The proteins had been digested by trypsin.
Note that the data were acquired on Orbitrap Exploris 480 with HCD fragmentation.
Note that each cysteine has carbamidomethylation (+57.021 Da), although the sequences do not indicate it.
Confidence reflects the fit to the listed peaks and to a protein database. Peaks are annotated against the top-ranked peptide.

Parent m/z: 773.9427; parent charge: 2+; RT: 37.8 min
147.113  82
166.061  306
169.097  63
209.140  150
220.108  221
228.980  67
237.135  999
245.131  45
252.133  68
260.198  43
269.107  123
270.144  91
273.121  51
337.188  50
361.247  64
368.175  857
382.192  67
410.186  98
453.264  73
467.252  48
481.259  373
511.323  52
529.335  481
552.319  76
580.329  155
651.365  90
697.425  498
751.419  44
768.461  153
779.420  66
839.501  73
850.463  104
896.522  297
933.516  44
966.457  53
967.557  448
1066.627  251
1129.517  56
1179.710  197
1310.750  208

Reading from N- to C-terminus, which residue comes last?
Lysine, i.e. K.

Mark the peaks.
147.113	y1+ +K
260.198	y2+ +L
361.247	y3+ +T
529.335	y5+ +PA
697.425	y7+ +PA
768.461	y8+ +A
839.501	y9+ +A
896.522	y10+ +G
967.557	y11+ +A
1066.627	y12+ +V
1179.710	y13+ +L
1310.750	y14+ +M
237.135	b2+ +VH
368.175	b3+ +M
481.259	b4+ +L
580.329	b5+ +V
651.365	b6+ +A
779.420	b8+ +GA
850.463	b9+ +A
511.323	y5-H2O+
209.140	a2+
453.264	a4+
169.097	AP internal
245.131	ML internal
252.133	PAT-H2O internal
269.107	HM internal
270.144	PAT internal
337.188	APAP internal
382.192	HML internal

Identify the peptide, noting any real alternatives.
VHMLVAGAAPAPATLK, 0.99

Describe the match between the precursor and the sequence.
Against the calculated m/z of 773.9423, the error is +0.5 ppm.

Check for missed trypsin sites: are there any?
Zero missed sites.

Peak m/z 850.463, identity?
m/z 850.463: b9+, the first 9 residues (VHMLVAGAA), charge 1+.

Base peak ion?
m/z 237.135 is labelled b2+, which refers to the first 2 residues (VH), charge 1+.